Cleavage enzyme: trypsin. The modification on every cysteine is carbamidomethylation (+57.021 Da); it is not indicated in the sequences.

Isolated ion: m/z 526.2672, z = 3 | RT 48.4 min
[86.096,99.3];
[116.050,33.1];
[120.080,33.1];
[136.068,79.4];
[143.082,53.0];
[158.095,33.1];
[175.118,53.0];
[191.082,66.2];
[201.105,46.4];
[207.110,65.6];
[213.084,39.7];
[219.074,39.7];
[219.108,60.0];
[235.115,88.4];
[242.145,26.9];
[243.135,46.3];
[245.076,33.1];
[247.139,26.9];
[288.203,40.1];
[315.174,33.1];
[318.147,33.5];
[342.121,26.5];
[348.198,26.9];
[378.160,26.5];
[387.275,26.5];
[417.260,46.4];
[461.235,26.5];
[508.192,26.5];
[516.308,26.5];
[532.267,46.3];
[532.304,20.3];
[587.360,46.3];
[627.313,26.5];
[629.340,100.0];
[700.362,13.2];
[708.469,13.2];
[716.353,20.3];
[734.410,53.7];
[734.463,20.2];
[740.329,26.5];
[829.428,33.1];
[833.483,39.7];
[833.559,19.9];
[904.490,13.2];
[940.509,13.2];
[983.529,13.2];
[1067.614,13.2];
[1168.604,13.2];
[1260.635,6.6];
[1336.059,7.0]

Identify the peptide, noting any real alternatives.
GLAYVDELSPDEIR (confidence 0.99)

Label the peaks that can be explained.
86.096 imm. L/I, 158.095 y1-NH3, 175.118 y1, 242.145 b3, 288.203 y2, 315.174 y5++, 342.121 PDE internal, 378.160 YVD internal, 417.260 y3, 532.267 y4, 629.340 y5, 716.353 y6, 829.428 y7, 940.509 y8-H2O

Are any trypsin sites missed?
No missed cleavages.